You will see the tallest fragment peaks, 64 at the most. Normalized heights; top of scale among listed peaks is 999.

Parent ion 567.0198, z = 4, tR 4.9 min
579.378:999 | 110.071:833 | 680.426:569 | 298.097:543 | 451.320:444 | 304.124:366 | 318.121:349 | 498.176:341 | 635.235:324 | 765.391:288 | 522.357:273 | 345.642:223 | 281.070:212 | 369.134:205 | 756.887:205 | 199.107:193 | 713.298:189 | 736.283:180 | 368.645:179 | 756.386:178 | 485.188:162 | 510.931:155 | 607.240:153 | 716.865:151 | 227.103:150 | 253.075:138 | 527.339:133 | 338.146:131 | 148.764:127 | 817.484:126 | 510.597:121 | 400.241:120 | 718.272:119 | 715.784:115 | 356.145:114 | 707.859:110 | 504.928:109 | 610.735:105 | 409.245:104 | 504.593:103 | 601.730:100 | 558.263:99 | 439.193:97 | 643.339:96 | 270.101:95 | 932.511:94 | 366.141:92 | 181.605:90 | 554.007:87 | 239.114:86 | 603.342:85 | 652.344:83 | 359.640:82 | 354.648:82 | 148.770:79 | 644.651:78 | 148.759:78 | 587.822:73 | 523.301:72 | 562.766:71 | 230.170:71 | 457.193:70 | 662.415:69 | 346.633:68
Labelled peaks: 451.320 [y1+] | 522.357 [y2+] | 579.378 [y3+] | 680.426 [y4+] | 817.484 [y5+] | 409.245 [y5++] | 932.511 [y6+] | 523.301 [y7++] | 587.822 [y8++] | 652.344 [y9++] | 716.865 [y10++] | 765.391 [y11++] | 510.597 [y11+++] | 298.097 [b2+] | 369.134 [b3+] | 498.176 [b4+] | 635.235 [b5+] | 318.121 [b5++] | 736.283 [b6+] | 368.645 [b6++] | 610.735 [b10++] | 662.415 [y4-H2O+] | 400.241 [y5-H2O++] | 643.339 [y9-H2O++] | 707.859 [y10-H2O++] | 756.386 [y11-H2O++] | 718.272 [b6-H2O+] | 359.640 [b6-H2O++] | 601.730 [b10-H2O++] | 715.784 [b12-H2O++] | 270.101 [a2+] | 607.240 [a5+] | 562.766 [parent-NH3++++] | 199.107 [TP internal] | 227.103 [PE internal] | 239.114 [HT internal] | 338.146 [HAE internal] | 356.145 [PEE internal] | 439.193 [AEHT internal] | 457.193 [TPEE internal] | 485.188 [PEEE internal] | 713.298 [PEEEID internal] | 110.071 [imm(H)] | 510.931 [y11+++ M+1] | 756.887 [y11-H2O++ M+1]
Likeliest peptide: C[Carbamidomethyl]HAEHTPEEEIDHTGAK[TMTpro]
Chance of being right: 0.99
Close rivals: n/a
Mass error: +2.1 ppm
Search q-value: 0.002
Species: Mus musculus
Precursor neutral mass: 2264.050 Da

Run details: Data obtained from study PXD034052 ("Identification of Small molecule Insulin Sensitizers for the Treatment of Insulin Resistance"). Organism(s): Mus musculus. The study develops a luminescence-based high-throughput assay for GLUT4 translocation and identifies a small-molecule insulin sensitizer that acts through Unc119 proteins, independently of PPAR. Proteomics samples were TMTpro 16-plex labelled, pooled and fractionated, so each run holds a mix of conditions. Sample conditions: multiplex: pooled TMTpro-16plex channels of mixed experimental conditions. Enzymatic digestion was performed using trypsin. Data were collected with HCD fragmentation on Orbitrap Eclipse.